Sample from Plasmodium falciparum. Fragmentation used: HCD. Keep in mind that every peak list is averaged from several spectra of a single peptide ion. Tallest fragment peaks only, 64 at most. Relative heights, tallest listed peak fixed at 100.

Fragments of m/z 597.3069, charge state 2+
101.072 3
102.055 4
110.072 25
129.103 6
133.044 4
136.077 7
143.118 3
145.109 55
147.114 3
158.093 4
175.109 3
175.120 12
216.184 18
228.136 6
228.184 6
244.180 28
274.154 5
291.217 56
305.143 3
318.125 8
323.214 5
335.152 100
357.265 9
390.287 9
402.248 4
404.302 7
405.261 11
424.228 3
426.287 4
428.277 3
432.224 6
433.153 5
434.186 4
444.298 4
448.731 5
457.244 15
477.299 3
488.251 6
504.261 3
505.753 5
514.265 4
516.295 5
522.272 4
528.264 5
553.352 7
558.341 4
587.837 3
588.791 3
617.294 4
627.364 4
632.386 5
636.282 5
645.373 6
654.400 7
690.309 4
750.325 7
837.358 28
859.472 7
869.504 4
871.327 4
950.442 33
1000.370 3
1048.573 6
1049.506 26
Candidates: {"[iTRAQ4plex]-VISNSVDC[Carbamidomethyl]R": "99%"}
PTMs: an iTRAQ 4-plex tag on the N-terminus and carbamidomethylation on C8; Molecular formula: C45[13C]3H84N15[15N]O17S; Share of listed intensity explained: 52%; Backbone bonds with an ion: 7 of 8
Assigned peaks:
335.152 → y2
145.109 → tag ion
950.442 → y8
837.358 → y7
244.180 → b1
216.184 → a1
175.120 → y1
357.265 → b2
318.125 → y2-NH3
859.472 → b7
750.325 → y6
645.373 → b5
636.282 → y5
433.153 → y3-NH3
558.341 → b4
426.287 → b3-H2O
133.044 → imm(C(cam))
444.298 → b3
627.364 → b5-H2O
158.093 → y1-NH3